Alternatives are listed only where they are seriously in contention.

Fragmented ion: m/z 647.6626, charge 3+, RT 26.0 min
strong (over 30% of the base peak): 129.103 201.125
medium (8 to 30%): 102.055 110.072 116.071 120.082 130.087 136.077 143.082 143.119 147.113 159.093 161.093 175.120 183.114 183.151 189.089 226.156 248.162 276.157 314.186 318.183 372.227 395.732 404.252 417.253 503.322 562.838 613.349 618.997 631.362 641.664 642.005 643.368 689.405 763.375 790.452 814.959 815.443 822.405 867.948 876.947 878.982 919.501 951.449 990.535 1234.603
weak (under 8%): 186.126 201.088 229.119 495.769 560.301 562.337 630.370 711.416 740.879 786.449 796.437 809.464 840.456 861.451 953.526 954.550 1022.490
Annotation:
mz,ion
102.055,immonium E
120.082,immonium F
129.103,y1-H2O
130.087,y1-NH3
147.113,y1
159.093,immonium W
161.093,a2
189.089,b2
276.157,y2
372.227,SGKV internal
395.732,y6(2+)
404.252,y3
495.769,y8(2+)
503.322,y4
560.301,b6
641.664,precursor-H2O(3+)
689.405,y5
740.879,y12(2+)
790.452,y6
822.405,b8
867.948,y15-H2O(2+)
876.947,y15(2+)
919.501,y7
951.449,b9
990.535,y8
1022.490,b10
1234.603,y10
Peptide call: STSGKVFDEAETWVKEK (prob. 0.99)
PTMs: none
Elemental formula: C86H133N21O30
Calculated monoisotopic mass: 1939.9527 Da
Error: +6.8 ppm
Source protein: Pyridoxal 5'-phosphate synthase (DEACI_2119, A0A8S0X1T7)
Protein positions: 87-103

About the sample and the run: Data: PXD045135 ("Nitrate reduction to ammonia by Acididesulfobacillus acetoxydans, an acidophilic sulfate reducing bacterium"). The analysed material came from Acididesulfobacillus acetoxydans. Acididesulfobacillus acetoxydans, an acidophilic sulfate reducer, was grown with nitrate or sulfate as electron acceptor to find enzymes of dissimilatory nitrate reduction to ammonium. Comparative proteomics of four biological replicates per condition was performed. Sample conditions: strain: DSM 29876; material: cells; medium: anoxic basal medium with glycerol and yeast extract; time: mid-exponential phase; treatment: sulfate as electron acceptor (20 mM sulfate). Digestion: trypsin. MS/MS on Orbitrap Exploris 480, fragmentation by HCD.